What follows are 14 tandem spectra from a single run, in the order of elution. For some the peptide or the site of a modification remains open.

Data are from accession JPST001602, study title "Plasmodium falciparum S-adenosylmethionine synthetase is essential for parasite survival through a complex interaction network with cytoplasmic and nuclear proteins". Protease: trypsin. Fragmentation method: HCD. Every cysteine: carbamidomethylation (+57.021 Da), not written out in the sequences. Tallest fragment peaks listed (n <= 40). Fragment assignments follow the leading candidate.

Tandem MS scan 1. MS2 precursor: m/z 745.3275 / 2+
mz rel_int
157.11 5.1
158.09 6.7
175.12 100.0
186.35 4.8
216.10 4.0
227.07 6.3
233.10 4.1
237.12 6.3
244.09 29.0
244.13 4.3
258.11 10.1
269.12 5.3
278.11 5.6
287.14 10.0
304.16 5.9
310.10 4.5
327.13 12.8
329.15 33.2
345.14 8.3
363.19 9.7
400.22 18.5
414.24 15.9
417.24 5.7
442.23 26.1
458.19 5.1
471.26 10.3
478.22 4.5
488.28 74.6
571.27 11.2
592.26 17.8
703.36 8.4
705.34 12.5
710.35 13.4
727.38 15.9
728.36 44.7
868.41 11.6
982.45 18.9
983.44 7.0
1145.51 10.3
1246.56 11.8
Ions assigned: a2 216.10, b2-NH3 227.07, b2 244.09, b3-H2O 327.13, b3 345.14, y3 363.19, y4 478.22, y5 592.26, y6 705.34, y7 868.41, y8 982.45, y9 1145.51, y10 1246.56
Suggested sequence: DQTYNYINDSEK - almost certain, 99%
PTMs: none
Calculated monoisotopic mass: 1488.6369 Da
Bond coverage: 8 of 11

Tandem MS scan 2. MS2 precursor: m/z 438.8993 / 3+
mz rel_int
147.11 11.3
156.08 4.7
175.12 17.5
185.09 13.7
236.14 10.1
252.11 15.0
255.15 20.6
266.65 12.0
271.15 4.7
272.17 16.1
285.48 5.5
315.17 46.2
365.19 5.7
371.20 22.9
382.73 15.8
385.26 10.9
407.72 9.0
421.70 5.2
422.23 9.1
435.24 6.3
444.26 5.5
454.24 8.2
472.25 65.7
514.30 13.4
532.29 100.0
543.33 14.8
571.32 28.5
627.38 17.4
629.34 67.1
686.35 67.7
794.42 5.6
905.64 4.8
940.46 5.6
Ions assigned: y1 175.12, y2-NH3 255.15, y4²⁺ 266.65, y2 272.17, y5²⁺ 315.17, b3 371.20, y7²⁺ 422.23, y3 435.24, a4 444.26, b4-H2O 454.24, b4 472.25, y4 532.29, a5 543.33, b5 571.32, y5 629.34, b6 686.35
Suggested sequence: RVDTVDPPYPR - almost certain, 99%
PTMs: none
Calculated monoisotopic mass: 1313.6728 Da
Bond coverage: 8 of 10

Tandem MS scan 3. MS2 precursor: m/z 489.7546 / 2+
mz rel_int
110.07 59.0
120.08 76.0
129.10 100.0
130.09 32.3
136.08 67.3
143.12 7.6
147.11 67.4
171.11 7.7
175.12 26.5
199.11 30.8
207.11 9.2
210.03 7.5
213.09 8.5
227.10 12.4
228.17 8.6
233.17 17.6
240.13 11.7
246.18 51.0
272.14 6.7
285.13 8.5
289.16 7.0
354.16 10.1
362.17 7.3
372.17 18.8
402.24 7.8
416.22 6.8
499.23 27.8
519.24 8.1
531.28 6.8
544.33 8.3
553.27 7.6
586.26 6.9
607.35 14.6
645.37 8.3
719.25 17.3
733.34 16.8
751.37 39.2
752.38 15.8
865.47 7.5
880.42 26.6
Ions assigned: Imm-H 110.07, Imm-F 120.08, y1-H2O 129.10, y1-NH3 130.09, y1 147.11, a2 207.11, y2-H2O 228.17, y2 246.18, int HF 285.13, b3-H2O 354.16, int FVD 362.17, b3 372.17, y7²⁺ 416.22, int HFVD 499.23, b4 519.24, y5 607.35
Suggested sequence: FSHFVDVK - highly likely, 90%
PTMs: none
Calculated monoisotopic mass: 977.4971 Da
Bond coverage: 5 of 7

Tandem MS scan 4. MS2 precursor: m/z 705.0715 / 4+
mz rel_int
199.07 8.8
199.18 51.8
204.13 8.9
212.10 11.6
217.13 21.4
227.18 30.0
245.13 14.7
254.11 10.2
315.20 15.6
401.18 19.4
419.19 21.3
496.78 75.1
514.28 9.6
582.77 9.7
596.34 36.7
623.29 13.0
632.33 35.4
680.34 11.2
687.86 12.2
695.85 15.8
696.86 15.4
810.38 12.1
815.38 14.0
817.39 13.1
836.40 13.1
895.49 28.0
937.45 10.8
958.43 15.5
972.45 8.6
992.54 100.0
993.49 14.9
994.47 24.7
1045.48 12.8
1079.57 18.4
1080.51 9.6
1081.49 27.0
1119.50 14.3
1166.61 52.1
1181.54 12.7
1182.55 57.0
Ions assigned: b2-H2O 199.07, y4 514.28, y13²⁺ 810.38, y8 972.45, y17²⁺ 1045.48
Suggested sequence: DTNPNSVDQNIEENKFEDVDHTTR - about even, 60% or something else - about even, 40%

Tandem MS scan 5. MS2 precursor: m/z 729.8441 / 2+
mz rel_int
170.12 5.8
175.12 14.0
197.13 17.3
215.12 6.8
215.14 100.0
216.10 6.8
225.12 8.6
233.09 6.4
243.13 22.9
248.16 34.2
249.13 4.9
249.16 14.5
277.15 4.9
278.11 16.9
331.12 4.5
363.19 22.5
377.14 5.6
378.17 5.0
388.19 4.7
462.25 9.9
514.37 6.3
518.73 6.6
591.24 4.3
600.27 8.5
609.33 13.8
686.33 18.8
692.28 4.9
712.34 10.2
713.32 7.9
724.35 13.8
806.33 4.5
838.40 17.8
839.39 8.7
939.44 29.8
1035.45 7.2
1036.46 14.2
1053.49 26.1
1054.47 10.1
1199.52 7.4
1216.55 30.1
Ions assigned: a2 215.14, int NT 216.10, b2-H2O 225.12, b2 243.13, y2 248.16, int IY-CO 249.16, int IY 277.15, int YN 278.11, int TND 331.12, y3 363.19, b3-H2O 388.19, y4 462.25, y9-NH3²⁺ 518.73, y10-NH3²⁺ 600.27, y5 609.33, y6 724.35, y7 838.40, y8 939.44, y9-NH3 1036.46, y9 1053.49, y10-NH3 1199.52, y10 1216.55
Suggested sequence: EIYNTNDFVDTK - almost certain, 99%
PTMs: none
Calculated monoisotopic mass: 1457.6674 Da
Bond coverage: 9 of 11

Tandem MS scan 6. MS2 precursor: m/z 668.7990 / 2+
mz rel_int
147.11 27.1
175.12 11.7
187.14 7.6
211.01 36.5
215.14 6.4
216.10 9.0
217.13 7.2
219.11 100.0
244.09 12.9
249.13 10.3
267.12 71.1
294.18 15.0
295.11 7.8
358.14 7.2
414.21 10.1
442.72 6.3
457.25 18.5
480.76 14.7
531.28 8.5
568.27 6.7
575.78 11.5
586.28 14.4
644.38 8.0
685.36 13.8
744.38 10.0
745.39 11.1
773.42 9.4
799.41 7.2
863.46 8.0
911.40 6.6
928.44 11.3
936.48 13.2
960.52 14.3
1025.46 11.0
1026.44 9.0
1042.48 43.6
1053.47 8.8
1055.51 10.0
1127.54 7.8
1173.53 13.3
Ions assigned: y1 147.11, int NE-CO 216.10, int NE 244.09, a2 267.12, y2 294.18, b2 295.11, int NEN 358.14, y3 457.25, y4-H2O 568.27, y5 685.36, y6 799.41, y7 928.44, y8-NH3 1025.46, y8 1042.48, y9 1173.53
Suggested sequence: YMNENVEYFK - almost certain, 99%
PTMs: none
Calculated monoisotopic mass: 1335.5805 Da
Bond coverage: 8 of 9

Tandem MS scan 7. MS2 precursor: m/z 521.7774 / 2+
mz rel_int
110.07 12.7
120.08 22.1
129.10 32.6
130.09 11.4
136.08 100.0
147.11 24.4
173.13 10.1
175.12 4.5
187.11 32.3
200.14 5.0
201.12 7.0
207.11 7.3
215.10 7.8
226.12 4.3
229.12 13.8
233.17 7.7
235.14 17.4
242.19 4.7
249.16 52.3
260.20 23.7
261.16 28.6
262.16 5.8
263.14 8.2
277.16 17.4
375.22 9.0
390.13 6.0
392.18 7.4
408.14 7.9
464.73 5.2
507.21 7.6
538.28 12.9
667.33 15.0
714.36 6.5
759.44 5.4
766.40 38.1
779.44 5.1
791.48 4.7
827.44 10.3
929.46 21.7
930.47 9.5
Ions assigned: y1-H2O 129.10, y1-NH3 130.09, Imm-Y 136.08, y1 147.11, int VE-CO 201.12, int VE 229.12, int YV-CO 235.14, y2-H2O 242.19, a2 249.16, y2 260.20, int YV 263.14, b2 277.16, y3 375.22, int EYD-H2O 390.13, int YVE 392.18, int EYD 408.14, int VEYD 507.21, y4 538.28, y5 667.33, y6 766.40, y7 929.46
Suggested sequence: IYVEYDLK - almost certain, 99%
PTMs: none
Calculated monoisotopic mass: 1041.5383 Da
Bond coverage: 7 of 7

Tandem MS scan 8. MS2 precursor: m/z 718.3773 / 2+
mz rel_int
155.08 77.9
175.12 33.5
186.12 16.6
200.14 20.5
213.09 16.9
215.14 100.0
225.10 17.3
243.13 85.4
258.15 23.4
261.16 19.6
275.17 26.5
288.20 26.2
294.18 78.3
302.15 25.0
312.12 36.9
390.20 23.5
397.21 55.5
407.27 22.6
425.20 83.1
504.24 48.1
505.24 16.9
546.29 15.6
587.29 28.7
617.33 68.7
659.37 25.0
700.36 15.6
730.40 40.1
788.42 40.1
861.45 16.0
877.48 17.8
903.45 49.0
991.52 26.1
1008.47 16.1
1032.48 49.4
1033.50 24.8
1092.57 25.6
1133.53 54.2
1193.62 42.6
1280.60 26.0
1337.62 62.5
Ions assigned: a2 215.14, b2 243.13, y2-NH3 258.15, y2 275.17, y3 390.20, y4 504.24, y5 617.33, y6 730.40, y7 877.48, y8 991.52, y9 1092.57, y10 1193.62
Suggested sequence: IETTNFILNDQK - almost certain, 99%
PTMs: none
Calculated monoisotopic mass: 1434.7355 Da
Bond coverage: 9 of 11

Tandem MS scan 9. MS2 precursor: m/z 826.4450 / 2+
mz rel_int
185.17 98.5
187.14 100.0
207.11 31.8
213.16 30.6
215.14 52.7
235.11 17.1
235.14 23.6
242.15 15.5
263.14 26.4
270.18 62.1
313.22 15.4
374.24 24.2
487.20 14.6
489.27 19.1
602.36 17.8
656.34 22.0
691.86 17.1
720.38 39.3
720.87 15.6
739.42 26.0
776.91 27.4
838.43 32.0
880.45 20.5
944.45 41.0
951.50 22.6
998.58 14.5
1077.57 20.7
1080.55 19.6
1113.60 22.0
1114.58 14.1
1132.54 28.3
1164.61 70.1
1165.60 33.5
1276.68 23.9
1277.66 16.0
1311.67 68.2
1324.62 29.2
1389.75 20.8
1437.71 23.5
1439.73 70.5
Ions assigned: a2 235.14, b2 263.14, y8 998.58, y9 1113.60, y10 1276.68, y11 1389.75
Suggested sequence: YVIYDNNLLQLQR - highly likely, 90%
PTMs: none
Calculated monoisotopic mass: 1650.8730 Da
Bond coverage: 4 of 12

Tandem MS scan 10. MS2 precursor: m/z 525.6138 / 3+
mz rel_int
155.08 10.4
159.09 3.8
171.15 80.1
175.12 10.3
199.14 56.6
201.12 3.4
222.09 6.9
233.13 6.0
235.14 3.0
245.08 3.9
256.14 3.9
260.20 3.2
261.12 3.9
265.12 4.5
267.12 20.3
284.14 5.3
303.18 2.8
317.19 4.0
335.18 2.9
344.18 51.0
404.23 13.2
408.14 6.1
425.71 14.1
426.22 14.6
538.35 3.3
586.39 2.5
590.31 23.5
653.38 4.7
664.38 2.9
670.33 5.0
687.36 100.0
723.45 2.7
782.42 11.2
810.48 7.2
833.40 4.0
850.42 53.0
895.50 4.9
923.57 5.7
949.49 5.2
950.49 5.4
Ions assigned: y2 260.20, a2 267.12, y5 586.39, y6 723.45, y7 810.48, y8 923.57
Suggested sequence: MYEDILSHVNILK - highly likely, 90%
PTMs: none
Calculated monoisotopic mass: 1573.8174 Da
Bond coverage: 5 of 12

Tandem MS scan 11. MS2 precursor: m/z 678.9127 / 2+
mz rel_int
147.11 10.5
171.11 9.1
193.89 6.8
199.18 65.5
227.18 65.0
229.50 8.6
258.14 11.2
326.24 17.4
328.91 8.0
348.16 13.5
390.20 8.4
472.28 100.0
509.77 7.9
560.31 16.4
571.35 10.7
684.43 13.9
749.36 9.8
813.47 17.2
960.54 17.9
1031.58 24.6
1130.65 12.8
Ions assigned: y1 147.11, int VA 171.11, a2 199.18, b2 227.18, y2-H2O 258.14, b3 326.24, int AFE 348.16, int FEL 390.20, y4 472.28, y5 571.35, y6 684.43, y7 813.47, y8 960.54, y9 1031.58, y10 1130.65
Suggested sequence: LLVAFELVPVEK - almost certain, 99%
PTMs: none
Calculated monoisotopic mass: 1355.8064 Da
Bond coverage: 8 of 11

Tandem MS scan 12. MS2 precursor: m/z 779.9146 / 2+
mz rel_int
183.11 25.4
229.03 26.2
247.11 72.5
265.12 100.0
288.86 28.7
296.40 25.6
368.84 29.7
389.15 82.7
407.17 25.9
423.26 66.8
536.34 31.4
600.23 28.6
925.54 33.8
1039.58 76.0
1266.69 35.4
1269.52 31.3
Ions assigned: a2 265.12, b3-H2O 389.15, y3 423.26, y4 536.34, y7 925.54, y8 1039.58, y10 1266.69
Suggested sequence: EYNLNEFLIYIK - highly likely, 90%
PTMs: none
Calculated monoisotopic mass: 1557.8079 Da
Bond coverage: 5 of 11

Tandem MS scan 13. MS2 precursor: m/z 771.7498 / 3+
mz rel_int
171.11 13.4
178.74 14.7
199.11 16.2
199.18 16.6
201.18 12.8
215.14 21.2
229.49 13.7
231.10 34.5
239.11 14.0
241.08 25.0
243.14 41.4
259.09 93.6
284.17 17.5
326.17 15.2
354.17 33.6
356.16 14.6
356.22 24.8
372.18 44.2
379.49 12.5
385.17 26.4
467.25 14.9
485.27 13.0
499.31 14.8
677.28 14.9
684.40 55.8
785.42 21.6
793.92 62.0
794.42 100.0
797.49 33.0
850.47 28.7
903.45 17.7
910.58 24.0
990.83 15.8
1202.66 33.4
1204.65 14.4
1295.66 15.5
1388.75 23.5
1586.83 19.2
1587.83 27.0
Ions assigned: int PT-CO 171.11, int PT 199.11, int IT 215.14, a2 231.10, int TH 239.11, b2-H2O 241.08, int EL 243.14, b2 259.09, y2 284.17, b3-H2O 354.17, int ELI 356.22, b3 372.18, int PTGE 385.17, b4-H2O 467.25, b4 485.27, y6 684.40, y14-NH3²⁺ 785.42, y14²⁺ 793.92, y14²⁺+i 794.42, y7 797.49, y15²⁺ 850.47, y8 910.58, y10 1202.66, y12 1388.75, y14 1586.83, y14+i 1587.83
Suggested sequence: EELIELPTGEYELISVITHK - almost certain, 99%
PTMs: none
Calculated monoisotopic mass: 2312.2151 Da
Bond coverage: 11 of 19

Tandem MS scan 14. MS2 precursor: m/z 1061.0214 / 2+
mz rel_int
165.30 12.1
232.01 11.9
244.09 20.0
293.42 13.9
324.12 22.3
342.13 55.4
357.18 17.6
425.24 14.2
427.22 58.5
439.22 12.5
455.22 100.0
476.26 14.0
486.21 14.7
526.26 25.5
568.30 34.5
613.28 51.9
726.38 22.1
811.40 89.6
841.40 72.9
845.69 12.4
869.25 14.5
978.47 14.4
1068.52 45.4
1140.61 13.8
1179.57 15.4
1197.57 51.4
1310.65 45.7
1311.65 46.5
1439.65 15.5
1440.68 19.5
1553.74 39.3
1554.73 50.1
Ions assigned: int NE 244.09, b3-H2O 324.12, b3 342.13, int LNE 357.18, a4 427.22, y3 439.22, b4 455.22, y4 526.26, b5 568.30, y5 613.28, y7 841.40, y9 1068.52, y10-H2O 1179.57, y10 1197.57, y11 1310.65, y11+i 1311.65, y13 1553.74, y13+i 1554.73
Suggested sequence: [Gln->pyro-Glu]-QTEILNELENIDLSSYEK - almost certain, 99%
PTMs: cyclisation to pyroglutamate on the N-terminus
Calculated monoisotopic mass: 2120.0161 Da
Bond coverage: 10 of 17